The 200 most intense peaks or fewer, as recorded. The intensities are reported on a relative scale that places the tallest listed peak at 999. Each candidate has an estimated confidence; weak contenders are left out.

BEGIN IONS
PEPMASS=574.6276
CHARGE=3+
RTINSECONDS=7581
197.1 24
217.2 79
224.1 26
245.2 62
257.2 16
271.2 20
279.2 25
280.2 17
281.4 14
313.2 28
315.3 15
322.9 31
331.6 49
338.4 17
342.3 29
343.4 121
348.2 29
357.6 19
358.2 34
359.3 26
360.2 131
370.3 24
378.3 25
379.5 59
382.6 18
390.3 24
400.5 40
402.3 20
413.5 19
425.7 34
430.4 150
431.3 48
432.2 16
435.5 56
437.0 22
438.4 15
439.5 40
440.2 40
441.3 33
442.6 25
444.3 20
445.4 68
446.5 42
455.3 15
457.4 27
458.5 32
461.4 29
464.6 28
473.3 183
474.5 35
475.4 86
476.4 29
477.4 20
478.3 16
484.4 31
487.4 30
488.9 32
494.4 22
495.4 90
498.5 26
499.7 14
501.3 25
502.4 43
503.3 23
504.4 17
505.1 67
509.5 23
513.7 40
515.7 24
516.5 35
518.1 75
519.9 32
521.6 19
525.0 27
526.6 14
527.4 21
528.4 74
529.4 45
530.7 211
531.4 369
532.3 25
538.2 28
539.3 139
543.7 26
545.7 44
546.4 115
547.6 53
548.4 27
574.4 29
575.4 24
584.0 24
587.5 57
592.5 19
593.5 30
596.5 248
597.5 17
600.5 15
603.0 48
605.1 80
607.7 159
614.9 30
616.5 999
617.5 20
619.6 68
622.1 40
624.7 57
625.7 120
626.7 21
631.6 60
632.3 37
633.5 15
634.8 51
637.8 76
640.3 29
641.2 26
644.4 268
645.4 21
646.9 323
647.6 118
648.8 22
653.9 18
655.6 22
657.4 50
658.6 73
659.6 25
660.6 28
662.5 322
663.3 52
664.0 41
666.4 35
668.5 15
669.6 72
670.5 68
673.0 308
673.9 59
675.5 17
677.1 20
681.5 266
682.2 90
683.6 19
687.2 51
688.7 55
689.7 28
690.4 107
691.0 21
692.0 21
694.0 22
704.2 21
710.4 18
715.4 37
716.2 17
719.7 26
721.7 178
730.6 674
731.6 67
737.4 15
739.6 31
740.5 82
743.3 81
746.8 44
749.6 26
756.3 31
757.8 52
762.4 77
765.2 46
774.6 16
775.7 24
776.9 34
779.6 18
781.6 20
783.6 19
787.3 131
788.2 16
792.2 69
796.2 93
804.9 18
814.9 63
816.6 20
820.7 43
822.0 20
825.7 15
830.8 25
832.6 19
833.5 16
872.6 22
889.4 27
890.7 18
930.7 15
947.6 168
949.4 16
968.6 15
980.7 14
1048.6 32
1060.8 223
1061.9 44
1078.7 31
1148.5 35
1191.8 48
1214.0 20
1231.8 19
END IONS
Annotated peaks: y3+ +PAR 343.4 | y4+ +S 430.4 | y5+ +T 531.4 | y6+ +M 662.5 | y11++ 625.7 | y12++ +L 682.2 | y14++ +LD 796.2 | b2+ +ML 245.2 | b3+ +D 360.2 | b4+ +L 473.3 | b8+ 947.6 | b9+ +L 1060.8 | b10++ +M 596.5 | b11++ +T 646.9 | b12++ +S 690.4 | y6-H2O+ 644.4 | y11-H2O++ 616.5 | y12-H2O++ 673.0 | b12-H2O++ 681.5 | a2+ 217.2 | y4+ isotope 431.3 | y5+ isotope 532.3 | y6-H2O+ isotope 645.4 | y6+ isotope 663.3 | b9+ isotope 1061.9
Candidates, best first: {"MLDLPVYDLMTSPAR": "very strong"}
PTMs: none
Chemical formula: C76H124N18O23S2
Theoretical neutral mass: 1720.8528 Da
Intensity explained: 40%
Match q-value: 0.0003
Neutral mass: 1720.861 Da
Order not shown by the fragments: P5-D8, P13-R15

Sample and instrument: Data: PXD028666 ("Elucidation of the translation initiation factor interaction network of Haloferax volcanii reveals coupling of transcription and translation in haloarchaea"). Taxon: Haloferax volcanii. Conditions of this sample: material: cytoplasmic extract, nickel affinity eluate; extract: His6-tag co-affinity isolation, tryptic digest. Enzyme used for proteolysis: trypsin. Spectra were acquired by CID fragmentation; the instrument was LTQ Orbitrap Velos. Expect fragment mass errors of up to 0.5 m/z.